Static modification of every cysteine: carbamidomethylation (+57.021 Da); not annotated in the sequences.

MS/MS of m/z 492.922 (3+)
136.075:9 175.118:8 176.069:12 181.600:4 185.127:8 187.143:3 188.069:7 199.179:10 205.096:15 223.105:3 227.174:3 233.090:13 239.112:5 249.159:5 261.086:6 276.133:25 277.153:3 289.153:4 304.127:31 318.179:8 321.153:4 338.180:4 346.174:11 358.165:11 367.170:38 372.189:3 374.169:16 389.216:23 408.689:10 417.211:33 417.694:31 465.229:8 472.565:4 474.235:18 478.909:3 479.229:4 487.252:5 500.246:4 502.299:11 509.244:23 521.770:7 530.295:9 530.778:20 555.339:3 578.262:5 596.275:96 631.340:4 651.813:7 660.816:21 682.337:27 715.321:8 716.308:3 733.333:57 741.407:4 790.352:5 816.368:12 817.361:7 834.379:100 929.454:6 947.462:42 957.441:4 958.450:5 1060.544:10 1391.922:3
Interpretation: LAS(-h2o)YLITHSGNYR [high]
Modifications: dehydration on S3
Backbone bonds with an ion: 10 of 12
Stretches of unproven order: S3-Y4, G10-N11
Fragment matches:
  175.118 y1
  338.180 y2
  509.244 y4
  596.275 y5
  733.333 y6
  367.170 y6(2+)
  834.379 y7
  417.694 y7(2+)
  947.462 y8
  474.235 y8(2+)
  1060.544 y9
  530.778 y9(2+)
  682.337 y12(2+)
  185.127 b2
  417.211 b4
  530.295 b5
  321.153 y2-17
  578.262 y5-18
  715.321 y6-18
  716.308 y6-17
  358.165 y6-18(2+)
  816.368 y7-18
  817.361 y7-17
  408.689 y7-18(2+)
  929.454 y8-18
  465.229 y8-18(2+)
  521.770 y9-18(2+)
  389.216 a4
  502.299 a5
  199.179 internal LI-28
  205.096 internal S(-h2o)Y-28
  227.174 internal LI
  233.090 internal S(-h2o)Y
  239.112 internal TH
  249.159 internal YL-28
  277.153 internal YL
  304.127 internal AS(-h2o)Y
  346.174 internal S(-h2o)YL
  136.075 imm. Y

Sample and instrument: Digest: trypsin. Fragmentation by HCD; spectra measured on Orbitrap Fusion Lumos.